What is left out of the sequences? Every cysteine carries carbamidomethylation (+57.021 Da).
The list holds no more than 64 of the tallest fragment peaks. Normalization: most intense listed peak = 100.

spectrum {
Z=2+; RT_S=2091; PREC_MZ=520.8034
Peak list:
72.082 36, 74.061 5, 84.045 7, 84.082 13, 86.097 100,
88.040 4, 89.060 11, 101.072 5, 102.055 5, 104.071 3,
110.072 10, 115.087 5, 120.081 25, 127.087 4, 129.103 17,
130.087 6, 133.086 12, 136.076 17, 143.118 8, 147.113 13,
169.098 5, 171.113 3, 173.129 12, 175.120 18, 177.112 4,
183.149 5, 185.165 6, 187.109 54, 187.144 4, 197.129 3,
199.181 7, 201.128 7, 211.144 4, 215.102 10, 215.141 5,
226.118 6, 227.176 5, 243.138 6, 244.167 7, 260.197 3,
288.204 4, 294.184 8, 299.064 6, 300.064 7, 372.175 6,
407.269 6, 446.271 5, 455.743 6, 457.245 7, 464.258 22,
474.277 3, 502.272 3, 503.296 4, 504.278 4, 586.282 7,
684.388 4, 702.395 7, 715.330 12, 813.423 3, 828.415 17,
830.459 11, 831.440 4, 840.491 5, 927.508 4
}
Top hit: IPQT(fo)VLWR (80%)
Precursor neutral mass: 1039.592 Da
What each peak is:
72.082  immonium V
84.045  immonium Q-NH3
86.097  immonium L/I
101.072  immonium Q
175.120  y1
183.149  a2
211.144  b2
455.743  y7-NH3 2+
464.258  y7 2+
684.388  y5-H2O
702.395  y5
813.423  y6-NH3
830.459  y6
927.508  y7

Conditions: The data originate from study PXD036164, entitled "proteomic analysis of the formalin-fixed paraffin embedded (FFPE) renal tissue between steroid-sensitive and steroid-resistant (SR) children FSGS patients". Taxonomy: Homo sapiens. Experimental condition: material: kidney biopsy, formalin-fixed paraffin-embedded; clinical group: focal segmental glomerulosclerosis (children). Protease used: trypsin. Instrument used: Q Exactive HF. Fragmentation used: HCD.